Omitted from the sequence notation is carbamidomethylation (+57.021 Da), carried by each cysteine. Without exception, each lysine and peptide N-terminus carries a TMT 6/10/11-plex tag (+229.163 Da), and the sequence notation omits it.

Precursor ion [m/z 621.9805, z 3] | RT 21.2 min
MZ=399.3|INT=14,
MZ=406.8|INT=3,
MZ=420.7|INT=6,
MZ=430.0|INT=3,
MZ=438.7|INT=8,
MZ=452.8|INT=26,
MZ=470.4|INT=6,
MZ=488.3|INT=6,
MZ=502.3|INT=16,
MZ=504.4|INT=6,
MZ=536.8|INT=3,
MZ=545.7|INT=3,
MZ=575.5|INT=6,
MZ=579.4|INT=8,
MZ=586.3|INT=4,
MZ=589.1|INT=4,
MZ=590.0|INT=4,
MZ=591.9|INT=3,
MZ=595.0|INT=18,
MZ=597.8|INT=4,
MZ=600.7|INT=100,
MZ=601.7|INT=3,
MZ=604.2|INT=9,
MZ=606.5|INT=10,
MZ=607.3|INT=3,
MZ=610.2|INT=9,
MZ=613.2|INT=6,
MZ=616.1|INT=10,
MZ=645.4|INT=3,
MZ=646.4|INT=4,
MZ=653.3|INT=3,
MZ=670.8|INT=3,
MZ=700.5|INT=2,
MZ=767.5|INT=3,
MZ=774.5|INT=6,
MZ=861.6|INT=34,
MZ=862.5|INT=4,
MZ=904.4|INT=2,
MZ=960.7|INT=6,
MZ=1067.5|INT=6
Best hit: M(+15.99)M(+15.99)ENHVSQASVTIR - 99%
Mods: oxidation on M1 and oxidation on M2
Elemental formula: C73[13C]4H131N22[15N]O26S2
Calculated mass: 1862.9182 Da
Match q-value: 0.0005
Precursor neutral mass: 1862.920 Da
Order not shown by the fragments: M1-E3, V11-R14
Ions assigned: 488.3 [y4], 575.5 [y5], 646.4 [y6], 774.5 [y7], 861.6 [y8], 960.7 [y9], 606.5 [y11^2], 653.3 [b3], 767.5 [b4], 904.4 [b5], 452.8 [b5^2], 502.3 [b6^2], 610.2 [b8^2], 645.4 [b9^2], 470.4 [y4-18], 600.7 [b8-18^2], 616.1 [parent-18^3], 862.5 [y8 13C]

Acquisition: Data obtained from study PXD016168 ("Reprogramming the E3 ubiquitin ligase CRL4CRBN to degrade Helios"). In terms of species, the sample is from Homo sapiens. Sample details: run type: fraction series; strain: Jurkat; material: cells; health: T-cell acute lymphoblastic leukemia cell line; time: 4 hours; tmt channels: vehicle (DMSO) x3, ALV1 1 µM, ALV2 1 µM; fraction: 12. For digestion, trypsin was used. The instrument in this experiment was Orbitrap Fusion Lumos; ions were fragmented by CID. Fragment tolerance: 0.5 m/z.